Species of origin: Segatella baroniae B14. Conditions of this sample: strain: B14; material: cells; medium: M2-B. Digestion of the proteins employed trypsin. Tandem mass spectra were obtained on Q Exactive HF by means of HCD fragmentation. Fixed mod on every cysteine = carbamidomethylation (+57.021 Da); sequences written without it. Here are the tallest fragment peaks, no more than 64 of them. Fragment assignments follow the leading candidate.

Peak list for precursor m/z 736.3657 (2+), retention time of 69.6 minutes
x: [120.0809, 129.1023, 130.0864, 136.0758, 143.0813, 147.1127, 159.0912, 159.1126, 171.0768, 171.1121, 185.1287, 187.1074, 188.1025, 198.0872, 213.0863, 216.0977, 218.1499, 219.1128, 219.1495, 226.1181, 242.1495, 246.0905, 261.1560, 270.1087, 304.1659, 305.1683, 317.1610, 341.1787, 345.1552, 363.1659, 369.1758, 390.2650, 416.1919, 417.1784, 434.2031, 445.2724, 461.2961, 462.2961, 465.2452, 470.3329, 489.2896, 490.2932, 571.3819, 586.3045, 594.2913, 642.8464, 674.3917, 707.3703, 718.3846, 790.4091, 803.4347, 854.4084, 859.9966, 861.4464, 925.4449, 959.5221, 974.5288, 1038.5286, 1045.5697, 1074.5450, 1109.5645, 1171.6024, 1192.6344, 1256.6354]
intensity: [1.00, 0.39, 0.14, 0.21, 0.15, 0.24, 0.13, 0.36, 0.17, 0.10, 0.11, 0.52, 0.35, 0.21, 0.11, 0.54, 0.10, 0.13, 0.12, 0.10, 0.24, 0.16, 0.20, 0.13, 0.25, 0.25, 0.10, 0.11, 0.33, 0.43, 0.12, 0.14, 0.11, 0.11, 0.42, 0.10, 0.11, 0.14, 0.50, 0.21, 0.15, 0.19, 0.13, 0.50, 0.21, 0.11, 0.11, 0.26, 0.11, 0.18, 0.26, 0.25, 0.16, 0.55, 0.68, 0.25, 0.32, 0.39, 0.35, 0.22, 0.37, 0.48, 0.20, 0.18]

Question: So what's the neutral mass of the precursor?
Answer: It comes to 1470.717 Da, via (m/z − 1.00728) × 2.

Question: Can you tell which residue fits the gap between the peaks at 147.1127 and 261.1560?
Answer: The difference is 114.0433, which corresponds to asparagine (N), residue mass 114.0429.

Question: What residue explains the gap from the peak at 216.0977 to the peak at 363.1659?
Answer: The distance between the peaks is 147.0682, which fits the residue mass of phenylalanine (F), 147.0684.

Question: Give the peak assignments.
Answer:
  120.0809 imm. F
  925.4449 y8
  861.4464 y8-CH4SO
  216.0977 b2
  465.2452 y4
  363.1659 b3
  434.2031 b4
  129.1023 y1-H2O
  1038.5286 y9
  1109.5645 y10
  188.1025 a2
  1045.5697 y10-CH4SO
  345.1552 b3-H2O
  974.5288 y9-CH4SO
  707.3703 y6
  854.4084 y7
  147.1127 y1
  198.0872 b2-H2O
  594.2913 y5
  1192.6344 y11-CH4SO
  261.1560 y2
  1256.6354 y11
  790.4091 y7-CH4SO
  130.0864 y1-NH3
  219.1128 FA internal
  185.1287 AI internal
  416.1919 b4-H2O
  417.1784 b4-NH3

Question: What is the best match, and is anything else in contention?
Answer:
1. NTFAIAM[Oxidation]LEGFNK 0.99

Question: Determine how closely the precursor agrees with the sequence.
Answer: Computed m/z 736.3661, giving -0.6 ppm error.

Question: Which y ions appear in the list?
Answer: y1, y2, y4, y5, y6, y7, y8, y9, y10 and y11.

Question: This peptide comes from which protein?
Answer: Porin (PBR_0518, D8DYZ0), residues 360 to 372.